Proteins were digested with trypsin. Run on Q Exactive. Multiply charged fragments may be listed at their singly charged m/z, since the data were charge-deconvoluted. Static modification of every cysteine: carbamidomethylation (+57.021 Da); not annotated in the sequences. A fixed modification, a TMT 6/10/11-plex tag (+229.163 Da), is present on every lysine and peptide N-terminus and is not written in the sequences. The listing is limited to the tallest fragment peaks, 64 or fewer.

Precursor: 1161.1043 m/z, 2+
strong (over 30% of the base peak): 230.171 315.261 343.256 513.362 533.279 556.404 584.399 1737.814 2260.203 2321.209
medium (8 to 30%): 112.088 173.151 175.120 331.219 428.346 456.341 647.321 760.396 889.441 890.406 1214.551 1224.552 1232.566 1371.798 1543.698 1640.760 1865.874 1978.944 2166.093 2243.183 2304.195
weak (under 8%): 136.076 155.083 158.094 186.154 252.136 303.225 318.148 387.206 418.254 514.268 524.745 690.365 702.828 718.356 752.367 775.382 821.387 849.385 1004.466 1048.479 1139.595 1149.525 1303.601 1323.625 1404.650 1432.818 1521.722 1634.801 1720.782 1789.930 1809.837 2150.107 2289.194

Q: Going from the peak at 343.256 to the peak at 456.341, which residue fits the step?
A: The peaks are 113.085 apart, matching leucine or isoleucine (L/I) with residue mass 113.084.

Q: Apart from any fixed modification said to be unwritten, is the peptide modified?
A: No reportable modification.

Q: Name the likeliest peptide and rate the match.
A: LIGAPPGYVGYDEGGQLTER, probability 0.99

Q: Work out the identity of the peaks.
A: y1 (175.12), y7 (760.40), y8 (889.44), y9 (1004.47), y11 (1224.55), y12 (1323.63), y14 (1543.70), y15 (1640.76), y16 (1737.81), y18 (1865.87), y19 (1978.94), b1 (343.26), b2 (456.34), b3 (513.36), b4 (584.40), y1-NH3 (158.09), y10-H2O (1149.53), y16-NH3 (1720.78), a1 (315.26), a2 (428.35), a4 (556.40), prec (2321.21), internal-PG (155.08), internal-PPG (252.14), internal-PGY (318.15), internal-PPGYV (514.27), immonium R-NH3 (112.09), immonium Y (136.08), tag ion (230.17)